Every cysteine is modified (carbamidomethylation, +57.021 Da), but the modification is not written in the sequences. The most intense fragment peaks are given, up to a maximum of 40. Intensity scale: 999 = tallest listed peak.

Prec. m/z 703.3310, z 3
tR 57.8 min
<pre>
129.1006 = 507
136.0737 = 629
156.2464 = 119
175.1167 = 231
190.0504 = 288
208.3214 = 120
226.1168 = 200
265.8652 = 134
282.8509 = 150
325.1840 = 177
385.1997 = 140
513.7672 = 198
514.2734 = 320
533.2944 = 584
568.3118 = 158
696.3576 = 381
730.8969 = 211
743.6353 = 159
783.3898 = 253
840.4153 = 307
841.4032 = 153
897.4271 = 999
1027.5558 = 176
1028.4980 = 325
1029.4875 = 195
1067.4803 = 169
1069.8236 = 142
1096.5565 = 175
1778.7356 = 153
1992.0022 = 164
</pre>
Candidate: YKDGVLMASDMGGSYGSTLR (0.90)
Modifications: none; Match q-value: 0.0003; Protein: Proteasome subunit beta type-4 (PBG1, Q7DLR9); Location: 39-58; Protein's organism: Arabidopsis thaliana; Observed mass: 2106.971 Da; Order taken from the database: Y1-M11, G16-L19
Ions assigned:
Imm-Y	136.0737
y1	175.1167
y5	533.2944
y6	696.3576
y7	783.3898
y8	840.4153
y9	897.4271

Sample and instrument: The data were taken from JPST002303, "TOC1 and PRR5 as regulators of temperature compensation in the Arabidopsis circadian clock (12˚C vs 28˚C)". The sample derives from Arabidopsis thaliana. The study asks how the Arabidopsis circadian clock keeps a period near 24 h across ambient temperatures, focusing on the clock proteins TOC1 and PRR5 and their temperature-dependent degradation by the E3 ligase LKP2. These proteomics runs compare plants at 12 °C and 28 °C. Digestion: trypsin. MS instrument: Orbitrap Exploris 480 | fragmentation: HCD.